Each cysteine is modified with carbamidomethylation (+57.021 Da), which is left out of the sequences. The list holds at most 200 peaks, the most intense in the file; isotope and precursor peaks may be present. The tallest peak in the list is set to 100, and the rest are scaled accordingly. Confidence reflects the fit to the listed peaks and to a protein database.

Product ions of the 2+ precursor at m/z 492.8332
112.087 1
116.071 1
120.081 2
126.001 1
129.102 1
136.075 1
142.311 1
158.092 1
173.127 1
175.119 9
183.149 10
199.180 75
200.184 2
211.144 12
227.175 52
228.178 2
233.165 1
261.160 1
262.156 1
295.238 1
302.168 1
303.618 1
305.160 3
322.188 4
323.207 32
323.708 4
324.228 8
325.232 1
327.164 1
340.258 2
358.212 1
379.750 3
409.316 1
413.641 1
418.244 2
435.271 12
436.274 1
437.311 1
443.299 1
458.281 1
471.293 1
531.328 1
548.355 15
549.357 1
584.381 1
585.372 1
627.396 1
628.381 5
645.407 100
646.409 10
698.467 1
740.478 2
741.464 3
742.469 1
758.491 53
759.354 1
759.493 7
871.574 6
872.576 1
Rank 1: LILPLIFR
Confidence in the match: near certain
Theoretical neutral mass: 983.6532 Da
Cleavages seen: 7 of 7
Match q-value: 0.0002
Source protein: Band 3 anion transport protein (Slc4a1, P04919)
Location: 890-897
Organism: Mus musculus
What each peak is:
- y5, 645.407
- a2, 199.180
- y6, 758.491
- b2, 227.175
- y5²⁺, 323.207
- y4, 548.355
- int LP, 211.144
- y3, 435.271
- int LP-CO, 183.149
- y5 isotope, 646.409
- y1, 175.119
- int ILP, 324.228
- y6 isotope, 759.493
- y7, 871.574
- y5-NH3, 628.381
- y5²⁺ isotope, 323.708
- y2, 322.188
- y6²⁺, 379.750
- y2-NH3, 305.160
- y6-NH3, 741.464
- a2 isotope, 200.184
- Imm-F, 120.081
- y3-NH3, 418.244
- b2 isotope, 228.178
- b3, 340.258
- b4, 437.311
- y4 isotope, 549.357
- y1-NH3, 158.092
- int PLIF, 471.293
- a4, 409.316
- int IF-CO, 233.165
- int IF, 261.160
- y7 isotope, 872.576
- y3 isotope, 436.274
- y4-NH3, 531.328
- y6-NH3 isotope, 742.469
- int ILP isotope, 325.232
- Imm-R-NH3, 112.087

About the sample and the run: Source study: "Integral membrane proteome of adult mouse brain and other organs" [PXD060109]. The sample originates from Mus musculus. The sample: genotype: wild type; material: intestine; extract: integral membrane fraction (carbonate-extracted); time: adult. Proteins were proteolysed with trypsin.